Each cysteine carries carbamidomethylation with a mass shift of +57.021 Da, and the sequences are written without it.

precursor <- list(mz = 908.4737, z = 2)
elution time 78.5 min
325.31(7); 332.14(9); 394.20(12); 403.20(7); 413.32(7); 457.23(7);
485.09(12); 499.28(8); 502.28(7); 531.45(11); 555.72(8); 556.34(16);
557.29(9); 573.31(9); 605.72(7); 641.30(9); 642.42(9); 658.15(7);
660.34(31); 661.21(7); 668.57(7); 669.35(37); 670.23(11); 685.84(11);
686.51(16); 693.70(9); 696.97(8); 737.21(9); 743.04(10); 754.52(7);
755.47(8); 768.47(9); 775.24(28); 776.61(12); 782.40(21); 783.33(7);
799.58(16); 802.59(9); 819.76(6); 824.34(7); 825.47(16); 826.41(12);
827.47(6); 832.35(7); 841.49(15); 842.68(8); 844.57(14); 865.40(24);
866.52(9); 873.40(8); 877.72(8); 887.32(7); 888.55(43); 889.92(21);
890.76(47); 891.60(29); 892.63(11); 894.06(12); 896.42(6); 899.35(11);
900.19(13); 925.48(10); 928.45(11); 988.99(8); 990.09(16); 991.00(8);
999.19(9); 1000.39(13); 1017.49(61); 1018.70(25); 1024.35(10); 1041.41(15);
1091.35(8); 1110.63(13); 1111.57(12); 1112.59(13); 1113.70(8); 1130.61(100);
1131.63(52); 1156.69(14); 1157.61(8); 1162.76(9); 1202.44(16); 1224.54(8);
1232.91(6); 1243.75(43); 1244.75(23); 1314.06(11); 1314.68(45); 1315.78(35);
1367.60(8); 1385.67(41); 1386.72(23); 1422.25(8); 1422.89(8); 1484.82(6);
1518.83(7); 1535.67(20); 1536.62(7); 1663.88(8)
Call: CGNVAAILELDEHLQK(+6.02), probability 0.99
Chemical formula: C71[13C]6H128N22O26S
Precursor error: +2.0 ppm
Intensity explained: 57%
Bonds covered: 13 of 15
Neutral mass: 1814.933 Da
Order not fixed by the main ion series: C1-N3
Peak identities: 394.20 -> y3, 531.45 -> y4, 660.34 -> y5, 775.24 -> y6, 888.55 -> y7, 1017.49 -> y8, 1130.61 -> y9, 1243.75 -> y10, 1314.68 -> y11, 1385.67 -> y12, 693.70 -> y12++, 1484.82 -> y13, 743.04 -> y13++, 332.14 -> b3, 502.28 -> b5, 573.31 -> b6, 686.51 -> b7, 928.45 -> b9, 1041.41 -> b10, 1156.69 -> b11, 1535.67 -> b14, 1663.88 -> b15, 832.35 -> b15++, 642.42 -> y5-H2O, 1000.39 -> y8-NH3, 1112.59 -> y9-H2O, 413.32 -> b4-H2O, 485.09 -> b5-NH3, 669.35 -> b7-NH3, 782.40 -> b8-NH3, 1518.83 -> b14-NH3, 403.20 -> a4, 899.35 -> precursor-H2O++, 661.21 -> y5 M+1, 670.23 -> b7-NH3 M+1, 783.33 -> b8-NH3 M+1, 1131.63 -> y9 M+1, 1157.61 -> b11 M+1, 1244.75 -> y10 M+1, 1315.78 -> y11 M+1, 1386.72 -> y12 M+1, 1536.62 -> b14 M+1

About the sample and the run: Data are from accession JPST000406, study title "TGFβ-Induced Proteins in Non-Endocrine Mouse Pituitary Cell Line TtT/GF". Species: Mus musculus. The proteins underwent trypsin digestion. Instrument = LTQ Orbitrap. The fragment scans are low resolution (about ±0.5 m/z).